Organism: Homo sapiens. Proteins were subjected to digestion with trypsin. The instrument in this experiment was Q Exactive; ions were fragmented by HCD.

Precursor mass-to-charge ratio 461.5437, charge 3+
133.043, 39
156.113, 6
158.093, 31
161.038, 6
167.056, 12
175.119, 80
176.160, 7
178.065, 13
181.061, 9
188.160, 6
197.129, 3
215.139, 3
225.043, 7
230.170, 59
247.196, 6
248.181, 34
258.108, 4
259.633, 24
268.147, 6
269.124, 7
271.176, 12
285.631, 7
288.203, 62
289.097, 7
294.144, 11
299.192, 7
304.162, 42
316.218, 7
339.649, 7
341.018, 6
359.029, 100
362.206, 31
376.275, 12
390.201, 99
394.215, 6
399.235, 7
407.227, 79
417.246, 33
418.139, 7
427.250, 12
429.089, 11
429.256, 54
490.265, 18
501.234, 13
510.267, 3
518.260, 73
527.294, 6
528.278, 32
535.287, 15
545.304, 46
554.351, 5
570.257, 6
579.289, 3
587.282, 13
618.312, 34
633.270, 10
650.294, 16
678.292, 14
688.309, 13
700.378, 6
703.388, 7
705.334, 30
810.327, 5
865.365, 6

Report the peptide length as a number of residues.
The peptide has 8 residues.

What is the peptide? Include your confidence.
(tmt)-C(cam)QC(cam)C(cam)QELR
Match confidence: very high, 99%

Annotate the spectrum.
133.043 -> imm. C(cam), 158.093 -> y1-NH3, 175.119 -> y1, 230.170 -> tag ion, 258.108 -> internal QE, 271.176 -> y2-NH3, 288.203 -> y2, 289.097 -> internal QC(cam), 362.206 -> a1, 390.201 -> b1, 399.235 -> y3-H2O, 417.246 -> y3, 418.139 -> internal C(cam)QE, 490.265 -> a2, 501.234 -> b2-NH3, 518.260 -> b2, 527.294 -> y4-H2O, 528.278 -> y4-NH3, 545.304 -> y4, 650.294 -> a3, 678.292 -> b3, 688.309 -> y5-NH3, 705.334 -> y5, 865.365 -> y6

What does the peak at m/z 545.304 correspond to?
Peak m/z 545.304 -> y4: the last 4 residues (QELR), charge 1+.

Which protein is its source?
Mucin-5AC (MUC5AC, P98088), residues 5579 to 5586.

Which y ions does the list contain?
y1, y2, y3, y4, y5 and y6.

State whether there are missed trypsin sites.
Missed cleavages: none.